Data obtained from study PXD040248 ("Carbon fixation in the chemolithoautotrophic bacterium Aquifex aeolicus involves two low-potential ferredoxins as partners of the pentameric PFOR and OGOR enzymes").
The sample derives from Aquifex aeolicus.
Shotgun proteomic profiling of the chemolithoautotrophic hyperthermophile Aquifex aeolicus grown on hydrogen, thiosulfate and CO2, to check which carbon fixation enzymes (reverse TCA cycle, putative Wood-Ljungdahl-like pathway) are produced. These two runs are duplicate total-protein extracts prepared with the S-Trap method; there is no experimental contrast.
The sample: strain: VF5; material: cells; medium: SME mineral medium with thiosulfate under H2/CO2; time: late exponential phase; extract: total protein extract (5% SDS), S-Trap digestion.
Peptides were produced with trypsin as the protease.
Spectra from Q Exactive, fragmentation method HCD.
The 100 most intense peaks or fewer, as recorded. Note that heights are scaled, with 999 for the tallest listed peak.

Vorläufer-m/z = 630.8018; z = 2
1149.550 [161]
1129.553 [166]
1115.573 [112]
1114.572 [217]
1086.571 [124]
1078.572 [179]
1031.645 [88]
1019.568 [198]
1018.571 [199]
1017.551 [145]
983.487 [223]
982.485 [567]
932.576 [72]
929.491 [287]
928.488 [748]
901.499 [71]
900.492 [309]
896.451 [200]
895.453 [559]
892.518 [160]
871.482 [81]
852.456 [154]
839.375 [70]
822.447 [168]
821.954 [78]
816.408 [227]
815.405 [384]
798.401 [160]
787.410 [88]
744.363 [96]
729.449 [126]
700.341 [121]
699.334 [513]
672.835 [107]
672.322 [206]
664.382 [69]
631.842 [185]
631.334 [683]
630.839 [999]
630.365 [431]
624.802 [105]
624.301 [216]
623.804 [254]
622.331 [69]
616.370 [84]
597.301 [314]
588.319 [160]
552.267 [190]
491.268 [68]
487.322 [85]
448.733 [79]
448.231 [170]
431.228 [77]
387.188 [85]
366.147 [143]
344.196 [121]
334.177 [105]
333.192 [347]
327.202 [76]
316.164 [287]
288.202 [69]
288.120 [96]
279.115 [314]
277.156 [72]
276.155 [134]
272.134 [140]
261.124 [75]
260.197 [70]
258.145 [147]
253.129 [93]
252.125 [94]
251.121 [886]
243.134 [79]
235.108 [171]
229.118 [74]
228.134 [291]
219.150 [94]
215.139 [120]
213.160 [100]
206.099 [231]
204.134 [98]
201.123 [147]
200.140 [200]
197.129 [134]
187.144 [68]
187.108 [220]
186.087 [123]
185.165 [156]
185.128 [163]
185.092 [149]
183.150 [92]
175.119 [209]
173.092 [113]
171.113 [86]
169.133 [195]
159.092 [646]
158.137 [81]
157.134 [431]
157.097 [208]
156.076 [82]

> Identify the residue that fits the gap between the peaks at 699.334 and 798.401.
Gap of 99.067 observed, consistent with residue mass 99.068 for valine (V).

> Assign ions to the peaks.
a2 (251.121), a2 13C (252.125), y2-H2O (258.145), y2 (276.155), b2 (279.115), int. PVF (344.196), b3 (366.147), y3-H2O (387.188), int. FSPV (431.228), y7 2+ (448.231), y7 2+ 13C (448.733), int. PVFF (491.268), y4 (552.267), y5 (699.334), y5 13C (700.341), y6 (798.401), y7 (895.453), y7 13C (896.451), y8 (982.485), y8 13C (983.487), y9 (1129.553)

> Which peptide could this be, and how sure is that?
MFSPVFFEEK
How sure: 99%

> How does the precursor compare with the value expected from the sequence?
The error is -0.5 ppm, given a calculated m/z of 630.8021.

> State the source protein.
Uncharacterized protein aq_836 (aq_836, O67008), residues 193 to 202.

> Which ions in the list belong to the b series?
b2 and b3.